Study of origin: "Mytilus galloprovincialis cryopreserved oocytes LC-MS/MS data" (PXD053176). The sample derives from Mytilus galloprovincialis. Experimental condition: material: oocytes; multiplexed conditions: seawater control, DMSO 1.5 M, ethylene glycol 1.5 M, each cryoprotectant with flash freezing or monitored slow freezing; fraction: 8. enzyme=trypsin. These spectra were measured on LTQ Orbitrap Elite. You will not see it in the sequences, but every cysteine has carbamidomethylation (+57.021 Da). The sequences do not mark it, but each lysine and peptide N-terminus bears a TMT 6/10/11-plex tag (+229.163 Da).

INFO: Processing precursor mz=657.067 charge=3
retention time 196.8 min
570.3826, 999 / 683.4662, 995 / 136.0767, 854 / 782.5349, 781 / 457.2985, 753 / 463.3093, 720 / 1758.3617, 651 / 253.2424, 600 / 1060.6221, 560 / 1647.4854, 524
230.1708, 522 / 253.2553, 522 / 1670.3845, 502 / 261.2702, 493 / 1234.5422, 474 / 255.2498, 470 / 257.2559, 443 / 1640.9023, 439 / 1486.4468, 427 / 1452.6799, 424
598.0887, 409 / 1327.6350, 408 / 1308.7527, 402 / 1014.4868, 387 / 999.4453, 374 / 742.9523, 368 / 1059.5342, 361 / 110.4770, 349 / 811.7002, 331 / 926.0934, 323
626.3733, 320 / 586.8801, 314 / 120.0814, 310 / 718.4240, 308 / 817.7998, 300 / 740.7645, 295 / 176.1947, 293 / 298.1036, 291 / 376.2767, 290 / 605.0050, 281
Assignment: LNLIVYDLGLYSK (prob. 99%)
Modified residues: only the fixed ones
Calculated mass: 1968.1701 Da
Matched intensity: 36%
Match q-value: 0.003
Protein: Uncharacterized protein (MGAL_10B011292, A0A8B6C4V1)
Location: 179-191
Measured neutral mass: 1968.179 Da
Residues whose order the peaks leave open: L1-N2, Y6-D7, L8-L10
Labelled peaks:
imm(Y)	136.0767
intact tag	230.1708
y1+	376.2767
b2+	457.2985
y2+	463.3093
b3+	570.3826
y3+	626.3733
b4+	683.4662
b5+	782.5349
b7+	1060.6221